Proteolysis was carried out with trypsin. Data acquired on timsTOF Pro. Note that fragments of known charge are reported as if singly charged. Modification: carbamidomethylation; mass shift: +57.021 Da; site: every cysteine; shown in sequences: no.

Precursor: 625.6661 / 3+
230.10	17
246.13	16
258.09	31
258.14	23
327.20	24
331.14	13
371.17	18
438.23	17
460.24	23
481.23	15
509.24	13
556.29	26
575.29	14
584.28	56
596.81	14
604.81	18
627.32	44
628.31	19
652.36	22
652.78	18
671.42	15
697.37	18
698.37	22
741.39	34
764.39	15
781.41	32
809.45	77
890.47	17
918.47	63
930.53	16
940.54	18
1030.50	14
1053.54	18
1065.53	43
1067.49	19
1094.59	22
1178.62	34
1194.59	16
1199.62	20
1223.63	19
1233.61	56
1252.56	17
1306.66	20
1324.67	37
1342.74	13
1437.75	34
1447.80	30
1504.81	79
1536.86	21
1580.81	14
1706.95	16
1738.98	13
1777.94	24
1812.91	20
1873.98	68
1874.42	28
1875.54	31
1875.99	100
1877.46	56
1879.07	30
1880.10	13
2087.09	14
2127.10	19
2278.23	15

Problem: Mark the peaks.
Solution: 438.23 y3 +YQK; 652.36 y5 +TL; 781.41 y6 +E; 918.47 y7 +H; 1065.53 y8 +F; 1178.62 y9 +L; 1447.80 y12 +GVI; 1504.81 y13 +G; 809.45 y14(2+) +I; 1777.94 y15 +C; 258.09 b2 +PC; 371.17 b3 +I; 584.28 b6 +GGV; 697.37 b7 +I; 1094.59 b10 +LFH; 1223.63 b11 +E; 1324.67 b12 +T; 1437.75 b13 +L; 258.14 y2-NH3; 764.39 y6-NH3; 1306.66 b12-H2O; 230.10 a2; 556.29 a6; 327.20 int(IGGV); 331.14 int(CIG)

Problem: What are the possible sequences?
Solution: PCIGGVILFHETLYQK
Conf.: 99%
Other contenders: none close

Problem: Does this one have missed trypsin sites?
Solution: Count: 0.